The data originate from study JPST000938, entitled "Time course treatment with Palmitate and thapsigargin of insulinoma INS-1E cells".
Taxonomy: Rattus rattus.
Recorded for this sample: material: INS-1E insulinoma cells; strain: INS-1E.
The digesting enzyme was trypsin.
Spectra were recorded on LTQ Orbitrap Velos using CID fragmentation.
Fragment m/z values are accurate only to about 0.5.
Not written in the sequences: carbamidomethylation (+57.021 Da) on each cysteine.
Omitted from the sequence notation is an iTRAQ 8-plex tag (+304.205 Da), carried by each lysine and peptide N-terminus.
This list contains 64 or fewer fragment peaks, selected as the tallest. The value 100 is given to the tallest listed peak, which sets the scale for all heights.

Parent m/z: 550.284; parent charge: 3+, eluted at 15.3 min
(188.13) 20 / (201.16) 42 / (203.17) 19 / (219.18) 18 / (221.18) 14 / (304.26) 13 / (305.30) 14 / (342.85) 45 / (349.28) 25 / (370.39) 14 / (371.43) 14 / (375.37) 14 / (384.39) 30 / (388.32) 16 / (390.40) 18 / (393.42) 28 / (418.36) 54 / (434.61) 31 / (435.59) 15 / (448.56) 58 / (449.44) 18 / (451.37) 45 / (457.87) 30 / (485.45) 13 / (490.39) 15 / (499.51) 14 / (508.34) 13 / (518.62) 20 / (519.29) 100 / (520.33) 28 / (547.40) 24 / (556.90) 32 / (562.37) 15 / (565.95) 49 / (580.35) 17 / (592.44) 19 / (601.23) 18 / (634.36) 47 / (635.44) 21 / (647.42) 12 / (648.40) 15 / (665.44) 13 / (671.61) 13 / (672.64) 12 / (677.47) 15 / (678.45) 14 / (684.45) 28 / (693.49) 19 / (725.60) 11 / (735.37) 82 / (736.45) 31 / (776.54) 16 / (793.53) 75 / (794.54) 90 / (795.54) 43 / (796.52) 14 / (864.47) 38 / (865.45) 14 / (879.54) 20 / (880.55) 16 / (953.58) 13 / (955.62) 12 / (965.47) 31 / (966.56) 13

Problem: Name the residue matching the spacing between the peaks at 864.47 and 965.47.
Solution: Delta = 101.00; match: threonine (T) (residue mass 101.05).

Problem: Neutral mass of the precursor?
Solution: The value is 1647.830 Da, the product of (m/z − 1.00728) and 3.

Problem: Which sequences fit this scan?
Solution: IEHTETDAVSSR (confidence 99%)

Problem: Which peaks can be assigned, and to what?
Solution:
- 342.85: b_3++
- 349.28: y_3+
- 390.40: a_1+
- 393.42: b_4++
- 418.36: b_1+
- 457.87: b_5++
- 499.51: b_6-H2O++
- 508.34: b_6++
- 519.29: y_5+
- 520.33: y_5+ 13C
- 547.40: b_2+
- 556.90: b_7-H2O++
- 565.95: b_7++
- 592.44: b_8-H2O++
- 634.36: y_6+
- 635.44: y_6+ 13C
- 684.45: b_3+
- 735.37: y_7+
- 736.45: y_7+ 13C
- 864.47: y_8+
- 865.45: y_8+ 13C
- 965.47: y_9+
- 966.56: y_9+ 13C

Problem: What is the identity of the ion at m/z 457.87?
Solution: The m/z 457.87 peak is b_5++, meaning the first 5 residues (IEHTE), charge 2+.

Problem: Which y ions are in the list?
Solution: y3, y5, y6, y7, y8 and y9.

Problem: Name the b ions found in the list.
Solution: b1, b2, b3, b4, b5, b6 and b7.

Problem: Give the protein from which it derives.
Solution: Transmembrane protein 63B (Tmem63b, A0ABK0LLA6, Rattus norvegicus), residues 743 to 754.